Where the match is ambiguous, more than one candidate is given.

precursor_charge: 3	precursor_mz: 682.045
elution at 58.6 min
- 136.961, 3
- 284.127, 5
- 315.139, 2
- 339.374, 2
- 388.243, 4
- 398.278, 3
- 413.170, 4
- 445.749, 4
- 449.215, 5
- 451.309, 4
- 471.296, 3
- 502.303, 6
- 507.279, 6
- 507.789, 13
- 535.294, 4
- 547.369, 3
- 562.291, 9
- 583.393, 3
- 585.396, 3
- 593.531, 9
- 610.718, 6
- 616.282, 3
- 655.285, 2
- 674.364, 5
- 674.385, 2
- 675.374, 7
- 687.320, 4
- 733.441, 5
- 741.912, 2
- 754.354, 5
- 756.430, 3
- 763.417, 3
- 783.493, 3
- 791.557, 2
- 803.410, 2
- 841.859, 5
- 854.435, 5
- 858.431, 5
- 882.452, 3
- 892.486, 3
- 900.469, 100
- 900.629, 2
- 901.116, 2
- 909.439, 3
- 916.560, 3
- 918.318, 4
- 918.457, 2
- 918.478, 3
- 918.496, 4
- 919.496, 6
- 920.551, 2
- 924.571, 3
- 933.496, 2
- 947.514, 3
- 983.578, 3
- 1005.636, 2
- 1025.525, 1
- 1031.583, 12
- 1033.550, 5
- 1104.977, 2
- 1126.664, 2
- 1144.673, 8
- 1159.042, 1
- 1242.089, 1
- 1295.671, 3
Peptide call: GYLDIKDLIIPEGEELVK, strong
Modifications: none
Calculated monoisotopic mass: 2043.1140 Da
Share of listed intensity explained: 50%
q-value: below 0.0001
Source protein: Quinolinate synthase (nadA, A0A3M7L5C0)
Position in protein: 17-34
Peak annotations: internal PEG 284.13 | internal PEGE 413.17 | y9++ 507.28 | b9-NH3++ 507.79 | b5 562.29 | y6 674.36 | y13++ 741.91 | y7 803.41 | y8-H2O 882.45 | y8 900.47 | b8 918.50 | b9 1031.58 | b10-H2O 1126.66 | b10 1144.67

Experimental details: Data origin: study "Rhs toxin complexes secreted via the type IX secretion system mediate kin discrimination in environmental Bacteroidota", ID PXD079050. The sample originates from Chryseobacterium nematophagum. Sample details: material: culture supernatant (secreted proteins); genotype: wild type; time: overnight culture; extract: TCA precipitation. Digestion enzyme: trypsin. Acquired on timsTOF HT.